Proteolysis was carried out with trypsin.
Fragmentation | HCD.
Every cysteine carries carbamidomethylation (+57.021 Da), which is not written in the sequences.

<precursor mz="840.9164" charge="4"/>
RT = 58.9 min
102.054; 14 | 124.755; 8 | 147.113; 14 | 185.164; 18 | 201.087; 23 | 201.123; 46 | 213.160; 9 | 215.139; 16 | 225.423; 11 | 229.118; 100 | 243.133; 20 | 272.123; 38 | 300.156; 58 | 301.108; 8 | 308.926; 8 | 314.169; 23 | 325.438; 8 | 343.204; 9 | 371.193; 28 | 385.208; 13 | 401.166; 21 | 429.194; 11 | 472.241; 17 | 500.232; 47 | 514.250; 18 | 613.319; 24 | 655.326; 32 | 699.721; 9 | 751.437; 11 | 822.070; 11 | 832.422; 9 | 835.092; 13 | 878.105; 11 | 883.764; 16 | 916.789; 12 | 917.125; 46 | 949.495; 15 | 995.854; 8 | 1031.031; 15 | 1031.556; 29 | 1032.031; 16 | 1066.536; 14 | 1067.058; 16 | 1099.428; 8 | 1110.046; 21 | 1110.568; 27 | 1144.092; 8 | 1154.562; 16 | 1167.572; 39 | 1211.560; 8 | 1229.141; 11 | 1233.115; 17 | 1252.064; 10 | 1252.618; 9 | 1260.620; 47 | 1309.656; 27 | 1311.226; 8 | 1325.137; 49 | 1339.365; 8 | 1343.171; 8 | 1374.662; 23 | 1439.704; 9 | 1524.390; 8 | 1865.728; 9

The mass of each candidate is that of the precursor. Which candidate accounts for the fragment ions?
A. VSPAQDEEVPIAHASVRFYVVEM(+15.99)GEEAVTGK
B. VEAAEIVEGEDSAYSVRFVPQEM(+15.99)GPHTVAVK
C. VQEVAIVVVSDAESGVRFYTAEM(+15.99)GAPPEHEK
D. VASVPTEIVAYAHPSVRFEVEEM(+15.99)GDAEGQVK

The answer is VEAAEIVEGEDSAYSVRFVPQEM(+15.99)GPHTVAVK, option B. Matched b and y ions stand at 2 for A, 19 for B, 2 for C and 1 for D.

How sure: 0.99
Fragment ions:
ion	m/z
Imm-E	102.054
y1	147.113
IV-CO internal	185.164
EA internal	201.087
a2	201.123
IV internal	213.160
EI-CO internal	215.139
b2	229.118
EI internal	243.133
EAA internal	272.123
b3	300.156
AEI internal	314.169
b4	371.193
AAEI internal	385.208
EAAE internal	401.166
a5	472.241
b5	500.232
b6	613.319
y12 2+	655.326
y7	751.437
y24 3+	883.764
y25 3+	916.789
y17 2+	949.495
y18 2+	1031.031
y19 2+	1066.536
y20 2+	1110.046
y21 2+	1167.572
b12-H2O	1211.560
y23 2+	1260.620
y12	1309.656
y24 2+	1325.137
y25 2+	1374.662